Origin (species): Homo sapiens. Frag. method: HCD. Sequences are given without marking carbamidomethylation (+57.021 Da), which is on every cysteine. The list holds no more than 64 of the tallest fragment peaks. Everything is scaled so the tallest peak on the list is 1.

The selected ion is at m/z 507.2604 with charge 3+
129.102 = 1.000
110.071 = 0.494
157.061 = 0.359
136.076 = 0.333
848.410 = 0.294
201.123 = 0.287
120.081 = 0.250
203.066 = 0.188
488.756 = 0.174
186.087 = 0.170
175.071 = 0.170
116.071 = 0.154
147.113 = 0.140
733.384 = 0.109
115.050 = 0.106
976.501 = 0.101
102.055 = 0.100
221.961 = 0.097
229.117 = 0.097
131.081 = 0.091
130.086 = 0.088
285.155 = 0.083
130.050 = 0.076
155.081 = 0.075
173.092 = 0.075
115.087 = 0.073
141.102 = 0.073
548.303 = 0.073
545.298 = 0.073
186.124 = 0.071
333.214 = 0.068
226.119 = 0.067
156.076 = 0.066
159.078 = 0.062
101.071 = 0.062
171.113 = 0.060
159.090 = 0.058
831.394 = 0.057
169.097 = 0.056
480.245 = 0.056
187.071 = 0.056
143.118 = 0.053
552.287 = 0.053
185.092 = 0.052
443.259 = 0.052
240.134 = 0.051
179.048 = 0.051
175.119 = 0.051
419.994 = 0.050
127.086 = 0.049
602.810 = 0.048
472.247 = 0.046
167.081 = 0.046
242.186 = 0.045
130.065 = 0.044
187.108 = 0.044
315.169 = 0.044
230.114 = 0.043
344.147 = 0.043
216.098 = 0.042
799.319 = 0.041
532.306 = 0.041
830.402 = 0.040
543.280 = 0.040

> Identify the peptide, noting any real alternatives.
1. SDIDIKDANSQSVK - 0.99

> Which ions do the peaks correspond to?
147.113,y(1)+
333.214,y(3)+
548.303,y(5)+
733.384,y(7)+
848.410,y(8)+
976.501,y(9)+
488.756,y(9)++
545.298,y(10)++
602.810,y(11)++
203.066,b(2)+
129.102,y(1)-H2O+
130.086,y(1)-NH3+
443.259,y(4)-H2O+
830.402,y(8)-H2O+
480.245,y(9)-NH3++
175.071,a(2)+
315.169,internal KDA
344.147,internal DID
101.071,Imm-Q

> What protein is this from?
Meckelin (TMEM67, Q5HYA8), residues 493 to 506.